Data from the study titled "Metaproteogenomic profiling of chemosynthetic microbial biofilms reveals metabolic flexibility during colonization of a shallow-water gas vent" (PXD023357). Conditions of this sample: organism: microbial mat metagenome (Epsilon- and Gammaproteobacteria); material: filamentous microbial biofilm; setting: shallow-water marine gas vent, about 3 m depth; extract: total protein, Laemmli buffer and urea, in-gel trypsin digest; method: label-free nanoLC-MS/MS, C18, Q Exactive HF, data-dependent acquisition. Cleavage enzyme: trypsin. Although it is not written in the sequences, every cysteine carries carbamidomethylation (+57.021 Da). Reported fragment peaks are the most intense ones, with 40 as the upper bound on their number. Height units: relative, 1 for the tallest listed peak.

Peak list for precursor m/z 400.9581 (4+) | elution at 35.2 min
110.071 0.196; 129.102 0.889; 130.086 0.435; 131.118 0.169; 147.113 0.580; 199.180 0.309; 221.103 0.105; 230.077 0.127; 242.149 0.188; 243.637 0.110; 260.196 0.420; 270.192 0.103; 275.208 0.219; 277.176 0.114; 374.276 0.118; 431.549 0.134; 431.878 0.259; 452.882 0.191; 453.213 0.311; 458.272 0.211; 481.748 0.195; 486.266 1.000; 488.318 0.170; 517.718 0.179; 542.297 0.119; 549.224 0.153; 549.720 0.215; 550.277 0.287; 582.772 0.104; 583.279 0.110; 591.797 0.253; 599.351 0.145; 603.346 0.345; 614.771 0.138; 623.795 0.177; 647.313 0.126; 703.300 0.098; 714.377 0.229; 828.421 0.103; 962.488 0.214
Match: ILQM[+15.9949]HSNSREEIK, probability 90%
PTMs: oxidation on M4 | Theoretical neutral mass: 1599.8039 Da | Error: -0.4 ppm | Explained intensity: 41% | Bond coverage: 5 of 12 | Order not shown by the fragments: I1-Q3, S6-E11
Fragment ions: y1 (147.113); y2 (260.196); y8 (962.488); y8 2+ (481.748); y9 2+ (550.277); y10 2+ (623.795); y1-H2O (129.102); y1-NH3 (130.086); y10-CH4SO 2+ (591.797); a2 (199.180); imm. H (110.071)
Probably mixed in: LRSEIDNVKK (3+, m/z 401.23): b2 (270.192); y2 (275.208); y3 (374.276); b4 (486.266); y4 (488.318); b5 (599.351); y5 (603.346); b6 (714.377); b7 (828.421)